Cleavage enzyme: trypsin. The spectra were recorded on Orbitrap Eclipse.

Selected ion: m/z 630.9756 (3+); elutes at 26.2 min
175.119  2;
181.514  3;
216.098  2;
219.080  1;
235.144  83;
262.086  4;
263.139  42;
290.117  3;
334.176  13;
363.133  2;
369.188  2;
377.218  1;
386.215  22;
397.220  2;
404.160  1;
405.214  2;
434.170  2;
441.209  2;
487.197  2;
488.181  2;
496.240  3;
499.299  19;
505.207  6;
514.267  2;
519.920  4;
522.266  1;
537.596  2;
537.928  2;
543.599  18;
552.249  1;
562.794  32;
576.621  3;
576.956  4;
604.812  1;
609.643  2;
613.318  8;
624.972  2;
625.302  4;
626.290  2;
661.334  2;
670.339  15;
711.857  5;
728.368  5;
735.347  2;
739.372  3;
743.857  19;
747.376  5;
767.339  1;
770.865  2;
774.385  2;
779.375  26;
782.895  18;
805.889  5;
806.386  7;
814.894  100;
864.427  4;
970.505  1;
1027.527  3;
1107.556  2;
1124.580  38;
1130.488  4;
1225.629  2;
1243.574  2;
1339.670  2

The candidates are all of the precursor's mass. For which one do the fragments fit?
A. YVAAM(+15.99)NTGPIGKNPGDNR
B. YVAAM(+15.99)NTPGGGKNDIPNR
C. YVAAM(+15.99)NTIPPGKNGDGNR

Option: B; peptide: YVAAM(+15.99)NTPGGGKNDIPNR.

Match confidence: very high
Ion assignments: 175.119 (y1), 386.215 (y3), 499.299 (y4), 728.368 (y6), 970.505 (y9), 1027.527 (y10), 514.267 (y10^2), 1124.580 (y11), 562.794 (y11^2), 1225.629 (y12), 613.318 (y12^2), 1339.670 (y13), 670.339 (y13^2), 743.857 (y14^2), 779.375 (y15^2), 519.920 (y15^3), 814.894 (y16^2), 543.599 (y16^3), 864.427 (y17^2), 576.621 (y17^3), 263.139 (b2), 334.176 (b3), 405.214 (b4), 552.249 (b5), 767.339 (b7), 369.188 (y3-17), 1107.556 (y11-17), 661.334 (y13-18^2), 711.857 (y14-64^2), 735.347 (y14-17^2), 747.376 (y15-64^2), 770.865 (y15-17^2), 782.895 (y16-64^2), 805.889 (y16-18^2), 806.386 (y16-17^2), 235.144 (a2), 377.218 (a4), 609.643 (precursor-64^3), 624.972 (precursor-18^3), 625.302 (precursor-17^3), 216.098 (internal-NT), 219.080 (internal-AM(+15.99)), 262.086 (internal-M(+15.99)N), 290.117 (internal-AAM(+15.99)), 363.133 (internal-M(+15.99)NT), 397.220 (internal-PGGGK), 404.160 (internal-AAM(+15.99)N), 434.170 (internal-AM(+15.99)NT), 576.956 (y17^3 isotope)